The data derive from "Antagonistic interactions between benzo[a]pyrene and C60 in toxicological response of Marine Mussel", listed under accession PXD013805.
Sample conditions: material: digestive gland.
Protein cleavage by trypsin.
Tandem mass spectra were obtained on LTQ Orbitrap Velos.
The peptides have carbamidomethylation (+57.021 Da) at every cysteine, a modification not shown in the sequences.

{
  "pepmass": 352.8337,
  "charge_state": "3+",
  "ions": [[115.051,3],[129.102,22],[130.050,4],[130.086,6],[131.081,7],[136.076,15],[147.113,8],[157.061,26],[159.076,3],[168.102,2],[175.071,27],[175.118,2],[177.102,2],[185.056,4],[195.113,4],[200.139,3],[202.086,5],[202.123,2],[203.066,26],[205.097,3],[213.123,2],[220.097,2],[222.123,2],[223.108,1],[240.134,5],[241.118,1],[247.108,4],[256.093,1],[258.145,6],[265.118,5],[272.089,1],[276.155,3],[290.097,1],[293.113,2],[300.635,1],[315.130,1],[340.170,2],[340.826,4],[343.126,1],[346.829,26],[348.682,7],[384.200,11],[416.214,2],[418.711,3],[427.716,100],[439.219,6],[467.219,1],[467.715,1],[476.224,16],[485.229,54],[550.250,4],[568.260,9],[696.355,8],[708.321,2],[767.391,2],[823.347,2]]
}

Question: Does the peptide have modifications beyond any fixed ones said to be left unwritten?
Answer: No, nothing to report.

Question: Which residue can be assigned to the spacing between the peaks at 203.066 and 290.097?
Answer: Gap: 87.031 | Match: serine (S) | Residue mass: 87.032

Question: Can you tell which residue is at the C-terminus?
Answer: K, that is, lysine.

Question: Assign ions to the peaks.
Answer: y1-18 (129.102) | y1-17 (130.086) | int. SA-28 (131.081) | Imm-Y (136.076) | y1 (147.113) | int. SA (159.076) | a2 (175.071) | b2-18 (185.056) | int. AK (200.139) | b2 (203.066) | y2-18 (258.145) | int. EY-28 (265.118) | b3-18 (272.089) | y2 (276.155) | b3 (290.097) | int. EY (293.113) | b6-18^2+ (300.635) | y5-17^2+ (340.170) | b4-18 (343.126) | prec-18^3+ (346.829) | y5^2+ (348.682) | y6^2+ (384.200) | int. SAKE (416.214) | y7-18^2+ (418.711) | y7^2+ (427.716) | y3 (439.219) | y8-18^2+ (476.224) | y8^2+ (485.229) | y4-18 (550.250) | y4 (568.260) | y5 (696.355) | y6 (767.391)

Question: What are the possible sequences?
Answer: SDSAKEYEK, probability 99%

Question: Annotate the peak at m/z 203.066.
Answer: The peak at m/z 203.066 is the ion b2, which here means the first 2 residues (SD), charge 1+.